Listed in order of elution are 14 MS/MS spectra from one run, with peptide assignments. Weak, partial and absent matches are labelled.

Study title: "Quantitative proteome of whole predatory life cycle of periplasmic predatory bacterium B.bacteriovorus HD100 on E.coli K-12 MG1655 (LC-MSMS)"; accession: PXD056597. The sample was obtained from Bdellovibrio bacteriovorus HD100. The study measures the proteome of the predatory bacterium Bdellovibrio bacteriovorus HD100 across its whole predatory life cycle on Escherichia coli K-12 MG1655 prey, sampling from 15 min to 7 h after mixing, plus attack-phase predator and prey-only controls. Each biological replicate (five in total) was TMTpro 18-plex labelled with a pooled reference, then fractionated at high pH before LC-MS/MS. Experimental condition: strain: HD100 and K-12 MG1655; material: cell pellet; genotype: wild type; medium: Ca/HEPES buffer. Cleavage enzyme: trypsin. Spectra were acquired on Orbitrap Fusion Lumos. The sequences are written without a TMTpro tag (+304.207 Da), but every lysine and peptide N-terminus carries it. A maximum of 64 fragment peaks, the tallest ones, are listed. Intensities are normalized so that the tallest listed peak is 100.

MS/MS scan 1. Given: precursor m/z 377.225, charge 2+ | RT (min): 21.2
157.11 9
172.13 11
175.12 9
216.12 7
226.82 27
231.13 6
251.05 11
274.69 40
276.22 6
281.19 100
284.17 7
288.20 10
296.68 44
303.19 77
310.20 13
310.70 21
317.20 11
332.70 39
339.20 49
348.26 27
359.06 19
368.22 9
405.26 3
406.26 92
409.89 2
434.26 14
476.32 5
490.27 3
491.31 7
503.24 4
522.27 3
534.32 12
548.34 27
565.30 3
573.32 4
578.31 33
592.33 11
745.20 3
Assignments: no assignments
Peptide: no peptide assigned

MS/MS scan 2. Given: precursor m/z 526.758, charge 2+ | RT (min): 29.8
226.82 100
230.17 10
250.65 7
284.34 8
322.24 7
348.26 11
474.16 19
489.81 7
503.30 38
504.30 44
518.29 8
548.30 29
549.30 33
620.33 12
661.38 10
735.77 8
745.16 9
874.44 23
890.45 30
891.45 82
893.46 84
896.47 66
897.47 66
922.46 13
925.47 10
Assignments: no assignments
Peptide: no reliable match

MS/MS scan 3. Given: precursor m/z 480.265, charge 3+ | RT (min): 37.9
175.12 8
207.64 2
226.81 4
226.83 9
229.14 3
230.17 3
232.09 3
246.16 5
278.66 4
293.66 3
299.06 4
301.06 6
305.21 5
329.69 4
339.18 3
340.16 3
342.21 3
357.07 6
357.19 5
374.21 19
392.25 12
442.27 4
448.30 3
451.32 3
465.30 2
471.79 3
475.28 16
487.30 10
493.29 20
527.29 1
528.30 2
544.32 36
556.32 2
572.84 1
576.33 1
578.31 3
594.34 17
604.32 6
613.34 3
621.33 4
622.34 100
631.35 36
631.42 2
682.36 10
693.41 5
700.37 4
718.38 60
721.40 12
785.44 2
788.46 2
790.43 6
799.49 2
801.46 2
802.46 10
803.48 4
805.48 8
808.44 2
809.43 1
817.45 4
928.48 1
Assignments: y1 175.12 | internal SSG 232.09 | y2 246.16 | intact tag 305.21 | y3-NH3 357.19 | y3 374.21 | b1 392.25 | a2 465.30 | b2-H2O 475.28 | y4 487.30 | b2 493.29 | y5-NH3 527.29 | y5 544.32 | a3 594.34 | b3-H2O 604.32 | y6-H2O 613.34 | b3 622.34 | y6 631.35 | a4 693.41 | y7-H2O 700.37 | y7 718.38 | b4 721.40 | b5-H2O 790.43 | b5 808.44 | y8 817.45 | y9-H2O 928.48
Peptide: STEVSSGIQAR
Assignment confidence: 0.99
Monoisotopic mass: 1437.7748 Da
Cleavages seen: 10 of 10
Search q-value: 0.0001

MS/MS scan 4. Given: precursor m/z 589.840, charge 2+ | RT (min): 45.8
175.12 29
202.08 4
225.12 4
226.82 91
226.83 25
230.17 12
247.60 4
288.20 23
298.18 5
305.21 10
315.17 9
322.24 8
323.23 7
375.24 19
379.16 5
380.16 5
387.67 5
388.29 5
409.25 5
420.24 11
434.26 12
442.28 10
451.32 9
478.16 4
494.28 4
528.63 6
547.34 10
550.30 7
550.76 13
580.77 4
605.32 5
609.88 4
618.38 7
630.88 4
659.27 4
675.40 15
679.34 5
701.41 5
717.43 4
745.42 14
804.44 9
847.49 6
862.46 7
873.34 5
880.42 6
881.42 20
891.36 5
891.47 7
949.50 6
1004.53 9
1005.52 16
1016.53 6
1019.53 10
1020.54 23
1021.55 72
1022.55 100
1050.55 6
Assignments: y1 175.12 | y2 288.20 | intact tag 305.21 | y3 375.24 | b1 434.26 | b2 547.34 | b3 675.40 | y6 745.42 | b4 804.44 | b5 891.47
Peptide: EIQESLR
Assignment confidence: 0.90
Monoisotopic mass: 1177.6627 Da
Cleavages seen: 6 of 6
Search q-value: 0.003

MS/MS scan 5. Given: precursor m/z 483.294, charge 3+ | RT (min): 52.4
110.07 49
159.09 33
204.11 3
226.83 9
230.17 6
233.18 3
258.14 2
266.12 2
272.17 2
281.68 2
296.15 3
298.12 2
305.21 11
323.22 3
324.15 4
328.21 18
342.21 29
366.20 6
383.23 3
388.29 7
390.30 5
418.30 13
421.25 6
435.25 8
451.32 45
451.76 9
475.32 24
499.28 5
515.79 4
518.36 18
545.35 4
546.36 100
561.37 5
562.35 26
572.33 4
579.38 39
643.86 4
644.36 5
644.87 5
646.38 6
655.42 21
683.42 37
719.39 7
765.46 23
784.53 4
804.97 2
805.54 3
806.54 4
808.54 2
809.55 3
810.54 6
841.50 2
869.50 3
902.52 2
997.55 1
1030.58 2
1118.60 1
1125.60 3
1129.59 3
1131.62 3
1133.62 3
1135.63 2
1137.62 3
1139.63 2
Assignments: imm. H 110.07 | imm. W 159.09 | internal GAH 266.12 | y2-NH3^2 281.68 | internal HW-CO 296.15 | intact tag 305.21 | internal HW 324.15 | b4^2 342.21 | y3^2 383.23 | a1 390.30 | b1 418.30 | b5^2 435.25 | y1 451.32 | y4^2 451.76 | b2 475.32 | b6^2 499.28 | y6^2 515.79 | a3 518.36 | b3 546.36 | y2-H2O 561.37 | y2-NH3 562.35 | y2 579.38 | a4 655.42 | b4 683.42 | y3 765.46 | a5 841.50 | b5 869.50 | y4 902.52 | b6 997.55 | y6 1030.58
Peptide: IGAHWQK
Assignment confidence: 0.99
Monoisotopic mass: 1446.8593 Da
Cleavages seen: 6 of 6
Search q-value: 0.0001

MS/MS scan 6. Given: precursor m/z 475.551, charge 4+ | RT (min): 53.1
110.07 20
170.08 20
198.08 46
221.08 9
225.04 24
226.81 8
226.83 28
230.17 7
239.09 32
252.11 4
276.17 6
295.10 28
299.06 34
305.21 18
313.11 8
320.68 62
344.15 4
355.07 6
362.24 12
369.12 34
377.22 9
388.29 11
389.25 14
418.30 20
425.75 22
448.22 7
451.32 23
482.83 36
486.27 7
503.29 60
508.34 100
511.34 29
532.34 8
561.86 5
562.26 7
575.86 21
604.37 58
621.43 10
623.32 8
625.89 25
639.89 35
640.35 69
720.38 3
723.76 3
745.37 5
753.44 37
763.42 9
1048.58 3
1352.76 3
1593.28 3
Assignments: intact tag 305.21 | b1 418.30 | y1 451.32 | b3^2 482.83 | y2 508.34 | b4^2 511.34 | b2 532.34 | b5^2 575.86 | b6^2 604.37 | y3 621.43 | b7^2 639.89
Peptide: INKGEGALGK
Assignment confidence: 0.60
Close rivals: INKGEGAIGK, probability 0.35

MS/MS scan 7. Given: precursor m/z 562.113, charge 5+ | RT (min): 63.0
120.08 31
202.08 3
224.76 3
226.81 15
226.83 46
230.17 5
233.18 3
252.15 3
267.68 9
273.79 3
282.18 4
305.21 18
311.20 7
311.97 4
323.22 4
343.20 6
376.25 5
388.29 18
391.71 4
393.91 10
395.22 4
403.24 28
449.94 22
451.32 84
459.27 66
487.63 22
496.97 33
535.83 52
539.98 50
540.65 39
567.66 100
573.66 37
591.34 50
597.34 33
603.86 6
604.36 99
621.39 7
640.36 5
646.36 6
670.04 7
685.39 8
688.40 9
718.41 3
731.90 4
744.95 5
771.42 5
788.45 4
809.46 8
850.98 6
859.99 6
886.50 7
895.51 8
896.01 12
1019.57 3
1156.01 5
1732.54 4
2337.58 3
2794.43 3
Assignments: imm. F 120.08 | internal NS 202.08 | internal PAI 282.18 | intact tag 305.21 | y3-CH4SO^2 311.20 | y3^2 343.20 | b1 376.25 | y4-NH3^2 391.71 | b5^3 403.24 | y1 451.32 | b7^3 459.27 | b8^3 496.97 | b4^2 535.83 | b9^3 539.98 | b10^3 573.66 | b11^3 597.34 | b5^2 604.36 | y3-CH4SO 621.39 | b12^3 646.36 | b13^3 670.04 | y3 685.39 | b7^2 688.40 | b9^2 809.46 | b10-H2O^2 850.98 | b10^2 859.99 | b11-H2O^2 886.50 | b11^2 895.51 | b11^2 M+1 896.01
Peptide: AFKDHPAIETAFANSM[Oxidation]K
Assignment confidence: 0.99
Monoisotopic mass: 2805.5305 Da
Cleavages seen: 12 of 16
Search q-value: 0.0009

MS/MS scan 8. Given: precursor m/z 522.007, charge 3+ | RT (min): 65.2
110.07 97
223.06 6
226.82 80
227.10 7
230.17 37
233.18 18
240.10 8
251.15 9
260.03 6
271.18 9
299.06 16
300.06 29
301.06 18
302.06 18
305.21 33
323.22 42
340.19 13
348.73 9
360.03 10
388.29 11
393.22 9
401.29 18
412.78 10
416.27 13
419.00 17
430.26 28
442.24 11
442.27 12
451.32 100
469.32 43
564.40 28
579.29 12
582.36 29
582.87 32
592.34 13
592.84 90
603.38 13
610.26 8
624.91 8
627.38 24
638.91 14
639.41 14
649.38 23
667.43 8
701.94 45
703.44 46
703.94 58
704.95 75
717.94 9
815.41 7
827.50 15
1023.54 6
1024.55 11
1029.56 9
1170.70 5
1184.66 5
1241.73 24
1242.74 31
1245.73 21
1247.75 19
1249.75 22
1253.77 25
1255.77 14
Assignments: y2-NH3 271.18 | intact tag 305.21 | y3 401.29 | b2^2 412.78 | b3^2 469.32 | b5^2 582.36 | b5^2 M+1 582.87 | y5 627.38 | b6^2 638.91 | b6^2 M+1 639.41 | y7 827.50
Peptide: KSIPELLR
Assignment confidence: 0.65

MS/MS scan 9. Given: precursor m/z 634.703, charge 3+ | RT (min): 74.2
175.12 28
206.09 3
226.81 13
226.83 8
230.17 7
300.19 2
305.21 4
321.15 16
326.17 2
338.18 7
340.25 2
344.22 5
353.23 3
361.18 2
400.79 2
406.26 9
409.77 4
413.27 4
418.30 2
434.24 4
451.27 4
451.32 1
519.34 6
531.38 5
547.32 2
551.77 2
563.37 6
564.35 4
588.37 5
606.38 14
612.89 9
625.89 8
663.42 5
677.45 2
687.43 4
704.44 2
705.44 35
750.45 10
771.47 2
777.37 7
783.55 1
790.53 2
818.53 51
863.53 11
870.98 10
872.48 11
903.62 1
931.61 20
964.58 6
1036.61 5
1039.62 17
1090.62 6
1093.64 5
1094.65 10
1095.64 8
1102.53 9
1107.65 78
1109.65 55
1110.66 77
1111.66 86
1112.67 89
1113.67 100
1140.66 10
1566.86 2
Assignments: y1 175.12 | intact tag 305.21 | y3 361.18 | b4^2 400.79 | b1 418.30 | b2 531.38 | y10^2 551.77 | b7^2 563.37 | b9^2 663.42 | b11^2 771.47 | y7 777.37 | b4-NH3 783.55 | y10 1102.53
Peptide: LLIRPLDVTSEADR
Assignment confidence: 0.90
Monoisotopic mass: 1901.0907 Da
Cleavages seen: 7 of 13
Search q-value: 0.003
Likely also present: TISVLIYR/2 at m/z 634.90, with y2 338.18 | y3 451.27 | b2 519.34 | y4 564.35 | b3 606.38 | b4 705.44 | y6 750.45 | b5 818.53 | y7 863.53 | b6 931.61

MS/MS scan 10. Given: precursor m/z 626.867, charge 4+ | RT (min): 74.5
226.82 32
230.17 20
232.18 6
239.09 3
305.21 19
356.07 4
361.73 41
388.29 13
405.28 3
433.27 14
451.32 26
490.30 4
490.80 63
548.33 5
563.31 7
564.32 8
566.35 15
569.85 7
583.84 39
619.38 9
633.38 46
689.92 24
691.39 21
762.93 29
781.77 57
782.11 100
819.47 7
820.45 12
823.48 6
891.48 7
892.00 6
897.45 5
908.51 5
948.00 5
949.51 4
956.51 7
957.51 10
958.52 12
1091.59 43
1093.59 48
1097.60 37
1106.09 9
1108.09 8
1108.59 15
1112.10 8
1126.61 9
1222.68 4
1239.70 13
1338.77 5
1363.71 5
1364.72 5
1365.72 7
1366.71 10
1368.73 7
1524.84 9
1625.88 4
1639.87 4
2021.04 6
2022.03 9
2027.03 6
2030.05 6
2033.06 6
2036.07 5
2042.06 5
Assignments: intact tag 305.21 | y3^2 361.73 | a1 405.28 | b1 433.27 | y1 451.32 | b3^2 490.80 | y2-H2O 548.33 | y2 566.35 | b4^2 583.84 | b5^2 633.38 | b6^2 689.92 | y10^2 762.93 | y4-H2O 819.47 | y5-NH3 891.48 | b10^2 892.00 | y5 908.51 | y7 1126.61 | y8-NH3 1222.68 | y8 1239.70 | y9 1338.77 | y10 1524.84 | y11 1639.87
Peptide: QKDWVLAFADRDK
Assignment confidence: 0.99
Monoisotopic mass: 2503.4369 Da
Cleavages seen: 10 of 12
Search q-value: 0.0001

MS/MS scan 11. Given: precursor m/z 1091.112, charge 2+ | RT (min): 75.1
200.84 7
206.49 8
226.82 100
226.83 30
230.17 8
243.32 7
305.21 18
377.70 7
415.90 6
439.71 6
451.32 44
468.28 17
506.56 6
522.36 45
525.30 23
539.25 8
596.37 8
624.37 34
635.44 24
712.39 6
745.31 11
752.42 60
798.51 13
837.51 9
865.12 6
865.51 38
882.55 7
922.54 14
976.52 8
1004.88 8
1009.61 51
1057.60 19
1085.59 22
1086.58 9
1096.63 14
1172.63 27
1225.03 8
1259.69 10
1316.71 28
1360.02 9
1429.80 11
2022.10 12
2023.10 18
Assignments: intact tag 305.21 | y1 451.32 | b1 468.28 | y2 522.36 | b2 525.30 | a3 596.37 | b3 624.37 | y3 635.44 | b4 752.42 | y4 798.51 | a5 837.51 | b5 865.51 | b6 922.54 | y6 1009.61 | a7 1057.60 | b7 1085.59 | y7 1096.63 | b8 1172.63 | y8 1259.69 | y9 1316.71 | y10 1429.80
Peptide: YGVQIGYSPNYLAK
Assignment confidence: 0.99
Monoisotopic mass: 2180.2127 Da
Cleavages seen: 12 of 13
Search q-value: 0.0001

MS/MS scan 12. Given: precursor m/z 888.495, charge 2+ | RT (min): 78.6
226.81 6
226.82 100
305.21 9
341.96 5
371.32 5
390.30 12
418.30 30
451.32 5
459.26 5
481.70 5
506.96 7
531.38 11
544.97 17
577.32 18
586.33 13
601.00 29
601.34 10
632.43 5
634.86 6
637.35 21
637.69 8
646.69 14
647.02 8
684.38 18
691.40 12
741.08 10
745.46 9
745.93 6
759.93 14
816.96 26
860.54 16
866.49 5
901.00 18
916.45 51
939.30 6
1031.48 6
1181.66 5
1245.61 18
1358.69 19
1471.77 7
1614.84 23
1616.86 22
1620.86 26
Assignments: intact tag 305.21 | a1 390.30 | b1 418.30 | b2 531.38 | b3 632.43 | b5 860.54 | y8 916.45 | y9 1031.48 | y11 1245.61 | y12 1358.69
Peptide: LITIDYGYGVTTR
Assignment confidence: 0.90
Monoisotopic mass: 1774.9790 Da
Cleavages seen: 5 of 12
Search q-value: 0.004

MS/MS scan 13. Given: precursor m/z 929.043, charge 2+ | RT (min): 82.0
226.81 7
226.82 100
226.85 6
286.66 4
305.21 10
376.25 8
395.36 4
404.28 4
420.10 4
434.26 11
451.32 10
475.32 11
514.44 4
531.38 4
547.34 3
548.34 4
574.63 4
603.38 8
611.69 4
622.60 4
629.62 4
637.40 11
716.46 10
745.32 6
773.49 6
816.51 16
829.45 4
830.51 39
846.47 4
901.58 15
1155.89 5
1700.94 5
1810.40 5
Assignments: no assignments
Peptide: no confident match

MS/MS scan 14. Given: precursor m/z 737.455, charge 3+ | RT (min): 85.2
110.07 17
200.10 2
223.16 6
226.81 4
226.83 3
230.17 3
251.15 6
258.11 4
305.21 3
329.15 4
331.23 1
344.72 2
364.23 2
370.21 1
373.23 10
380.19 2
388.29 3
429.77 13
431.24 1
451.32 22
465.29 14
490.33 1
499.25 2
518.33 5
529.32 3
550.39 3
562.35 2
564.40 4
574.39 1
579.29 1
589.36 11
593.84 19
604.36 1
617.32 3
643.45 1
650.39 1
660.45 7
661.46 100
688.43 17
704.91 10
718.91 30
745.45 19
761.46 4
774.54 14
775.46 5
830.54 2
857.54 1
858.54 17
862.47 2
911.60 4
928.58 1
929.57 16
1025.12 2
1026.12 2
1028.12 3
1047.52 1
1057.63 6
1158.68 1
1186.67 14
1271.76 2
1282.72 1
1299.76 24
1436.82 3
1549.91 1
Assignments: imm. H 110.07 | internal AQ 200.10 | internal LH-CO 223.16 | internal LH 251.15 | internal QE 258.11 | intact tag 305.21 | internal AQE 329.15 | y3^2 331.23 | internal LHI 364.23 | internal GLAQ 370.21 | internal ELH 380.19 | y1 451.32 | a3 490.33 | b3 518.33 | y2 564.40 | b4 589.36 | y3-H2O 643.45 | y3 661.46 | b5 688.43 | b12^2 718.91 | b6 745.45 | y4 774.54 | b13^2 775.46 | a7 830.54 | b7 858.54 | y5 911.60 | b8 929.57 | b9 1057.63 | a10 1158.68 | b10 1186.67 | a11 1271.76 | b11-NH3 1282.72 | b11 1299.76 | b12 1436.82 | b13 1549.91
Peptide: GGVAVGLAQELHIPIK
Assignment confidence: 0.99
Monoisotopic mass: 2209.3444 Da
Cleavages seen: 13 of 15
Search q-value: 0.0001